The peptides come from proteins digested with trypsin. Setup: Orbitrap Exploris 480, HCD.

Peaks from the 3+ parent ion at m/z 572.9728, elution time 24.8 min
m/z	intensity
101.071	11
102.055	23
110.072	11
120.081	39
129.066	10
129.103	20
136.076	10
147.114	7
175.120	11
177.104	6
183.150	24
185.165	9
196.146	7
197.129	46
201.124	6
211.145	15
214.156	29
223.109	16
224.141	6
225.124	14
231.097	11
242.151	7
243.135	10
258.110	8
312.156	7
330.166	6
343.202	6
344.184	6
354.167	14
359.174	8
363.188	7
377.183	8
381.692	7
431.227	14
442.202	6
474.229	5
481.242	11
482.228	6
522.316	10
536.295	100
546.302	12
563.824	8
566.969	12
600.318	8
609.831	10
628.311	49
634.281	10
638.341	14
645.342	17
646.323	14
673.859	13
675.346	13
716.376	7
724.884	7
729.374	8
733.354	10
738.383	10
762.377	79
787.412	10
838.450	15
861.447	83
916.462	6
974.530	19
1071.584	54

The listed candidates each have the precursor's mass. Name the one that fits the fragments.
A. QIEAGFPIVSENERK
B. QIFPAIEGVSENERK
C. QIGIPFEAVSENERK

It's A: QIEAGFPIVSENERK.

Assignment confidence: 99%
Identified fragments:
- 536.295: y9²⁺
- 861.447: y7
- 762.377: y6
- 1071.584: y9
- 628.311: b6-H2O
- 120.081: imm F
- 214.156: a2
- 183.150: internal PI-CO
- 102.055: imm E
- 129.103: y1-H2O
- 974.530: y8
- 838.450: b8-H2O
- 211.145: internal PI
- 638.341: y11²⁺
- 431.227: y7²⁺
- 646.323: b6
- 225.124: b2-NH3
- 354.167: b3-NH3
- 675.346: y5
- 673.859: y12²⁺
- 546.302: y4
- 566.969: parent-H2O³⁺
- 481.242: b5-H2O
- 101.071: a1
- 738.383: y13²⁺
- 609.831: y10²⁺
- 243.135: internal IE
- 129.066: internal AG
- 258.110: internal EAG
- 729.374: y13-H2O²⁺
- 242.151: b2
- 147.114: y1
- 381.692: y6²⁺
- 482.228: b5-NH3
- 224.141: b2-H2O
- 343.202: a3